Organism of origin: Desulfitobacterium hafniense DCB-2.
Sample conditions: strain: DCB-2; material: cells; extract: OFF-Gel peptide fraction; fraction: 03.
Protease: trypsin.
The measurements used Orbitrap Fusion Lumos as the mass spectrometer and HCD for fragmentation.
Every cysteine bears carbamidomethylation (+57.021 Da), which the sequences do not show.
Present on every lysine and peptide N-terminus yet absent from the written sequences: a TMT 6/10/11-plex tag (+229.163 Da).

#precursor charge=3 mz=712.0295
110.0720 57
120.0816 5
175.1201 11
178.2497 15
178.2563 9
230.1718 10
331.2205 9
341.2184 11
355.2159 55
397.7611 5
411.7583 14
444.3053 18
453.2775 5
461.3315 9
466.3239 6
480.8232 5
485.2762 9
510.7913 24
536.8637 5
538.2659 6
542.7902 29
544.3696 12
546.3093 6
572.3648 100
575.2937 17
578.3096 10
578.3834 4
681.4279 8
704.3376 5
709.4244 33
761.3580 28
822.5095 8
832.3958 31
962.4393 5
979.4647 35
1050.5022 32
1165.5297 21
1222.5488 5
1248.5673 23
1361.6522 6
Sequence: TLQHLM[Oxidation]DAFAGESQANR, 0.99
Calculated mass: 2133.0476 Da
Bond coverage: 13 of 16
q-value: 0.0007
Organism: Desulfitobacterium hafniense
Neutral mass: 2133.067 Da
Order not shown by the fragments: S13-N16
Matched peaks:
* 110.0720 = immonium H
* 120.0816 = immonium F
* 175.1201 = y1
* 230.1718 = tag ion
* 331.2205 = b1
* 355.2159 = b4(2+)
* 411.7583 = b5(2+)
* 444.3053 = b2
* 485.2762 = b6(2+)
* 542.7902 = b7(2+)
* 544.3696 = a3
* 572.3648 = b3
* 575.2937 = y5
* 578.3096 = b8(2+)
* 681.4279 = a4
* 704.3376 = y6
* 709.4244 = b4
* 761.3580 = y7
* 822.5095 = b5
* 832.3958 = y8
* 962.4393 = y9-NH3
* 979.4647 = y9
* 1050.5022 = y10
* 1165.5297 = y11
* 1248.5673 = y12-CH4SO
* 1361.6522 = y13-CH4SO